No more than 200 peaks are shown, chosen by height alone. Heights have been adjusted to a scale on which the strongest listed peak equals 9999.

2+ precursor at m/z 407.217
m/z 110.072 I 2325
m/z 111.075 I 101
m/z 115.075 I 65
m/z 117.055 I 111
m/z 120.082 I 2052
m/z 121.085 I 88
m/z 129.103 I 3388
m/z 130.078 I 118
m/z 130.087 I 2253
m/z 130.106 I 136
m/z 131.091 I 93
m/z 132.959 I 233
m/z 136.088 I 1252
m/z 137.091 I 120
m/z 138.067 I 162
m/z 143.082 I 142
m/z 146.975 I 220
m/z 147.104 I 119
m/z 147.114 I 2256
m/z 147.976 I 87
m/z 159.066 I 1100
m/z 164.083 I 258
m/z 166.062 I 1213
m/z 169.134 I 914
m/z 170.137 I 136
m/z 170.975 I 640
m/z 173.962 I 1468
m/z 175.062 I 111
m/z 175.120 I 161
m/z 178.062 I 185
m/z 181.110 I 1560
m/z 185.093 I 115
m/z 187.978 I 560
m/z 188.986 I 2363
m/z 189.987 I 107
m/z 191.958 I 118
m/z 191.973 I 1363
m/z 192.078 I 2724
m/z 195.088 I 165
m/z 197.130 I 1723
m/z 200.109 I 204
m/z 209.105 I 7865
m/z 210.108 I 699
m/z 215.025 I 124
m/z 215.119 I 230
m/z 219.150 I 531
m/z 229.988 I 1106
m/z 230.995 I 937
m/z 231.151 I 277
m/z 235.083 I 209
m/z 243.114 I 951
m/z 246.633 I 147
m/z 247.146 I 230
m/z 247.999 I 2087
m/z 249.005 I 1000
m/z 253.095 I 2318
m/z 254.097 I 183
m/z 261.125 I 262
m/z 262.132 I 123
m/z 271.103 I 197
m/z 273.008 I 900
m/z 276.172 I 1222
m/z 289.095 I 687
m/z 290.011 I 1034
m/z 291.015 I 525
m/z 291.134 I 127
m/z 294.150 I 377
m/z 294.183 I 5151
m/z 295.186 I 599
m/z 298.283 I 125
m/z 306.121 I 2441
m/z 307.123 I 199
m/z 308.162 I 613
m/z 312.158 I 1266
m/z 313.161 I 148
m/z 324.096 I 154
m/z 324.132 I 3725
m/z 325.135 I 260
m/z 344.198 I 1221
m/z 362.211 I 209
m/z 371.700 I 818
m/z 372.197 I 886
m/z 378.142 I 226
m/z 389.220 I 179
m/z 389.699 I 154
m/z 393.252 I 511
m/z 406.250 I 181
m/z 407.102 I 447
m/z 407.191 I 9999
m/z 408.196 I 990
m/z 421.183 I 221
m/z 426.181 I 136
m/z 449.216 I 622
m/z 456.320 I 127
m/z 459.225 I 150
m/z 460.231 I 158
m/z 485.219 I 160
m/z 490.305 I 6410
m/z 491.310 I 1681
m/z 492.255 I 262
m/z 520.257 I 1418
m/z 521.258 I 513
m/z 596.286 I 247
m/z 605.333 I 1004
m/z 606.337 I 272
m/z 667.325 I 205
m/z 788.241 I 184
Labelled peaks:
b2 209.105
y4 490.305
y2 294.183
b3 324.132
y1-H2O 129.103
b3-H2O 306.121
Imm-H 110.072
int(HD) 253.095
y1 147.114
y1-NH3 130.087
Imm-F 120.082
int(PV) 197.130
y4 M+1 491.310
a2 181.110
b5 520.257
int(DPV) 312.158
y2-H2O 276.172
int(PVF) 344.198
y5 605.333
int(PV-CO) 169.134
y6 2+ 371.700
b2 M+1 210.108
int(HDPV) 449.216
y2 M+1 295.186
int(VF-CO) 219.150
b5 M+1 521.258
y3 393.252
y5 M+1 606.337
b3 M+1 325.135
int(VF) 247.146
b4 421.183
b6 667.325
b3-H2O M+1 307.123
int(HD) M+1 254.097
int(DPVF) 459.225
int(DPV) M+1 313.161
int(PV-CO) M+1 170.137
y1-H2O M+1 130.106
Imm-H M+1 111.075
y1-NH3 M+1 131.091
Imm-F M+1 121.085
Top hit: AHDPVFK
Assignment confidence: 99%
Modified residues: none
Formula: C38H56N10O10
Monoisotopic mass: 812.4181 Da
Cleavages seen: 6 of 6
Protein match: Phytanoyl-CoA dioxygenase domain-containing protein 1 (PHYHD1, Q5SRE7)
Organism: Homo sapiens
Stretches of unproven order: none

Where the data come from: The origin of the sample is Homo sapiens. The fragmentation method was HCD.